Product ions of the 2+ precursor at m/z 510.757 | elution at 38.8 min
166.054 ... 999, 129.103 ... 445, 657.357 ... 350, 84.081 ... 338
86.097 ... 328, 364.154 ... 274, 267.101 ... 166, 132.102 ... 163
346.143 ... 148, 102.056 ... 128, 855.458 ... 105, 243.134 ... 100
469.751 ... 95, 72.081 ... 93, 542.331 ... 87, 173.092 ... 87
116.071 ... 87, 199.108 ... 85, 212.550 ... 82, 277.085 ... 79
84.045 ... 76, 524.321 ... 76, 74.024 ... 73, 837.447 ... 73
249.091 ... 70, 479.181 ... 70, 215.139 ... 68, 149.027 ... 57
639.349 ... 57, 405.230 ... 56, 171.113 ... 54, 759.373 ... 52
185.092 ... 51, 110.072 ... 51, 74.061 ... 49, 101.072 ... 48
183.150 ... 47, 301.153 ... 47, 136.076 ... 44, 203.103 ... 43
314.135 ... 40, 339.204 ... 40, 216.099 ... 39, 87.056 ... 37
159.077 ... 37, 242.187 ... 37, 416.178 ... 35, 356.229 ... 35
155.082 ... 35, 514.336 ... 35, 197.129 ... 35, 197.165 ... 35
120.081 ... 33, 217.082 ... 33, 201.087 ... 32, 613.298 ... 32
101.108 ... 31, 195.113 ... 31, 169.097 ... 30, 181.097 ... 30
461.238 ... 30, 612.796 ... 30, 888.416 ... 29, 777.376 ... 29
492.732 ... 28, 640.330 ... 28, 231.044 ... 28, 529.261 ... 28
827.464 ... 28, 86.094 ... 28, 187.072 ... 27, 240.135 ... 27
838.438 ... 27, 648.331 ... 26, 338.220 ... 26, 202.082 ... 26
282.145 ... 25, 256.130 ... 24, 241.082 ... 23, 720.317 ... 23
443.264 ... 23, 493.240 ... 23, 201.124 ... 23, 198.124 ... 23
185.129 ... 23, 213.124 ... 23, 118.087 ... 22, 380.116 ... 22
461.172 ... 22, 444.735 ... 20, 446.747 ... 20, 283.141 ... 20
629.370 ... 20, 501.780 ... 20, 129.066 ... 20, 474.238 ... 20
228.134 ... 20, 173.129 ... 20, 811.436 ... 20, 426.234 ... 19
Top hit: KLNSVDPTM(+15.99)
ID confidence: almost certain, 99%
Chemical formula: C42H73N11O16S
Monoisotopic mass: 1019.4957 Da
Share of listed intensity explained: 59%
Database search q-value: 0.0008
Source protein: MAX gene-associated protein (MGA, Q8IWI9)
Residues: 733-741
Order not fixed by the main ion series: K1-L2
Labelled peaks:
ion	m/z
immonium V	72.08
immonium T	74.06
immonium K-17	84.08
immonium L/I	86.10
immonium N	87.06
a1	101.11
y1-64	102.06
y1	166.05
internal-PT-28	171.11
internal-PT-18	181.10
internal-PT	199.11
internal-NS	202.08
y2-64	203.10
internal-LN	228.13
b2	242.19
y2-18	249.09
y2	267.10
internal-NSV-18	283.14
internal-NSV	301.15
internal-DPT	314.14
b3-18	338.22
b3-17	339.20
y3-18	346.14
b3	356.23
y3	364.15
internal-NSVD	416.18
b4-17	426.23
b4	443.26
y4-18	461.17
y4	479.18
a5	514.34
b5-18	524.32
b5	542.33
b6-18	639.35
b6-17	640.33
b6	657.36
a8	827.46
b8-18	837.45
b8-17	838.44
b8	855.46

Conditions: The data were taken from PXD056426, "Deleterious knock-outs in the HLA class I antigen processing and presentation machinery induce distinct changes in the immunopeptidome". Organism: Homo sapiens. Recorded for this sample: strain: HAP1; material: cultured cells; extract: HLA class I immunopeptides (W6/32 immunoprecipitation). The samples were not digested with a protease. MS/MS on Q Exactive HF, fragmentation by HCD.